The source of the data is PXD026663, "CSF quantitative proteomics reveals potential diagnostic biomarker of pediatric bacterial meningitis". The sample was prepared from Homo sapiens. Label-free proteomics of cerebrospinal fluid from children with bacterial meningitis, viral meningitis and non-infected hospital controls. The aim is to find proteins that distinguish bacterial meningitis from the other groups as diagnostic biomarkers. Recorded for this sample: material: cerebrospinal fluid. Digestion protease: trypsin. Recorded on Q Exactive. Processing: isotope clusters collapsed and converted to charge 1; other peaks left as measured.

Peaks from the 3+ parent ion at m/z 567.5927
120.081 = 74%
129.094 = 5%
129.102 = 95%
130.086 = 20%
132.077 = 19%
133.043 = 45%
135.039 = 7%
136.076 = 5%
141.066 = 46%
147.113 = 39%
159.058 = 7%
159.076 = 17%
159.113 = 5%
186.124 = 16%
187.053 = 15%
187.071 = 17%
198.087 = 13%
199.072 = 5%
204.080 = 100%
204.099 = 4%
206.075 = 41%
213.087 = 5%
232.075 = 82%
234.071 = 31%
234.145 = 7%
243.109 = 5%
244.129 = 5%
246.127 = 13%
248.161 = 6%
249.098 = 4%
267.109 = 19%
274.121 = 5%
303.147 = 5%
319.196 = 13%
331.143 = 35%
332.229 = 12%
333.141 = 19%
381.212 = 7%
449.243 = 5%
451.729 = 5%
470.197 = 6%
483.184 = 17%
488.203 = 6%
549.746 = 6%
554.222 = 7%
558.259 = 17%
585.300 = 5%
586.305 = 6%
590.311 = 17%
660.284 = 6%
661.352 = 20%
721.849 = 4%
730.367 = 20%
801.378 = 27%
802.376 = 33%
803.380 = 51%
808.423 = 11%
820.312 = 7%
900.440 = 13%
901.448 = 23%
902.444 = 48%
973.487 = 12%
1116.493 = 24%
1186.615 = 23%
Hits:
1. MHGNKC[Carbamidomethyl]ALC[Carbamidomethyl]AEIFK with a sodium ion in place of a proton (+21.982 Da); the site is not settled [outside chance, 20%]
2. GPAKVDC[Carbamidomethyl]WNEYFSK [outside chance, 10%]
Another sequence also explains some of the peaks.
Measured neutral mass: 1699.756 Da
Fragment ions (first sequence):
- 120.081: Imm-F
- 129.102: y1-H2O+
- 130.086: y1-NH3+
- 133.043: Imm-C(cam)
- 147.113: y1+
- 451.729: y7++
- 558.259: y9-H2O++
- 902.444: y7+
- 973.487: y8+
- 1116.493: y9-NH3+